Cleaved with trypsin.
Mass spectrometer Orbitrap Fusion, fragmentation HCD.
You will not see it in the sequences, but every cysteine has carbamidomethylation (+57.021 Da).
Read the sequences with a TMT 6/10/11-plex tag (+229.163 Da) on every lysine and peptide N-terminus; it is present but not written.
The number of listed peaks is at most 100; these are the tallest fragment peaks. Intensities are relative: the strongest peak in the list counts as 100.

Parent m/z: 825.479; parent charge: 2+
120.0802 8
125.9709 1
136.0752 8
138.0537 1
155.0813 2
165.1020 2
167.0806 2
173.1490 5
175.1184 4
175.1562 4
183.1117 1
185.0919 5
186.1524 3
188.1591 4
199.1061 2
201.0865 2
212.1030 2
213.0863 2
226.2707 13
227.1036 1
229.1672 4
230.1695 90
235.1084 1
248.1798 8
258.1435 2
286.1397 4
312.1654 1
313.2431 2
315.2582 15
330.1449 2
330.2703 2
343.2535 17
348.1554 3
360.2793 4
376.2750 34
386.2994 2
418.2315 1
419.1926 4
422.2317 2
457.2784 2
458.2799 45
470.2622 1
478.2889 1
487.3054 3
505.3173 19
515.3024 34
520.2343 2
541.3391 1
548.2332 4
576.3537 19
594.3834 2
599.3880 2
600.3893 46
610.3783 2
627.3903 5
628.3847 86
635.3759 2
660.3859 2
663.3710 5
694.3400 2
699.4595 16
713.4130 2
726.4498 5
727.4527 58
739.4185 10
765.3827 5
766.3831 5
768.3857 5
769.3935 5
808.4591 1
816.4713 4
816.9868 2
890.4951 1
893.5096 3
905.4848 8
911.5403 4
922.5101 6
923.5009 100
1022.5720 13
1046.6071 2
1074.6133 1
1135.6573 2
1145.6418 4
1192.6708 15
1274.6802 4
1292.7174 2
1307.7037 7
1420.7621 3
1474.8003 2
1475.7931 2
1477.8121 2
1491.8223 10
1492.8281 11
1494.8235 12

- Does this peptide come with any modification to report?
  Nope.

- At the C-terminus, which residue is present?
  Residue: lysine (K).

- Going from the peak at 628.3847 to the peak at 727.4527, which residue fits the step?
  The gap comes to 99.0680. The residue that fits is valine (V), residue mass 99.0684.

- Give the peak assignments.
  {"376.2750": "y1 +K", "505.3173": "y2 +E", "576.3537": "y3 +A", "739.4185": "y4 +Y", "923.5009": "y6 +PS", "1022.5720": "y7 +V", "1135.6573": "y8 +L", "1192.6708": "y9 +G", "1307.7037": "y10 +D", "343.2535": "b1 +L", "458.2799": "b2 +D", "515.3024": "b3 +G", "628.3847": "b4 +L", "727.4527": "b5 +V", "911.5403": "b7 +PS", "1145.6418": "b9 +YA", "1274.6802": "b10 +E", "905.4848": "y6-H2O", "610.3783": "b4-H2O", "315.2582": "a1", "487.3054": "a3", "600.3893": "a4", "699.4595": "a5", "816.4713": "parent-H2O(2+)", "167.0806": "int. PS-H2O", "185.0919": "int. PS", "201.0865": "int. AE", "235.1084": "int. YA", "286.1397": "int. DGL", "330.1449": "int. PSY-H2O", "348.1554": "int. PSY", "419.1926": "int. PSYA", "548.2332": "int. PSYAE", "136.0752": "Imm-Y", "230.1695": "whole tag"}

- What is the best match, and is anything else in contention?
  LDGLVPSYAEK, high